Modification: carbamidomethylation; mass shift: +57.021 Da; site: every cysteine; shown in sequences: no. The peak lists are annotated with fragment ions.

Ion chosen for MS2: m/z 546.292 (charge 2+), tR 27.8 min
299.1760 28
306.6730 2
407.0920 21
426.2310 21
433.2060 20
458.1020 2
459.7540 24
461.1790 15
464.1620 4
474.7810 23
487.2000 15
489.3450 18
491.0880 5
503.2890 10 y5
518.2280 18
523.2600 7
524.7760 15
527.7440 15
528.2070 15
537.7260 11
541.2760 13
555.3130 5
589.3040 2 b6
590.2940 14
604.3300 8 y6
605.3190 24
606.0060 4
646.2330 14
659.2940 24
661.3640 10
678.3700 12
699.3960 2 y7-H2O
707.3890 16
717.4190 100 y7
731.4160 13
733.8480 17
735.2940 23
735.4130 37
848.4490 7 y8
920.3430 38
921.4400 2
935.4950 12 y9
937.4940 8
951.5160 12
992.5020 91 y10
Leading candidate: VGSMLTDGLAK (99%)
Chemical formula: C46H82N12O16S; Intensity explained: 29%; Backbone bonds with an ion: 6 of 10; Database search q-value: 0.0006; From protein: arginine--tRNA ligase (CHLRE_03g143887v5, A0A2K3DV46); Protein's organism: Chlamydomonas reinhardtii

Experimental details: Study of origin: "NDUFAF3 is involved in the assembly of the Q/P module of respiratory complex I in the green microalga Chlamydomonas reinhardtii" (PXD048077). The sample was prepared from Chlamydomonas reinhardtii. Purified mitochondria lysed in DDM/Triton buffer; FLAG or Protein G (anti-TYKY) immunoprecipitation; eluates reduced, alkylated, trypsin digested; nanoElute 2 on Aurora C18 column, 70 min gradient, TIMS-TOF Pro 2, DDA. Sample conditions: material: purified mitochondria; extract: immunoprecipitation eluate. The digest was prepared with trypsin. Acquisition was done on Q Exactive.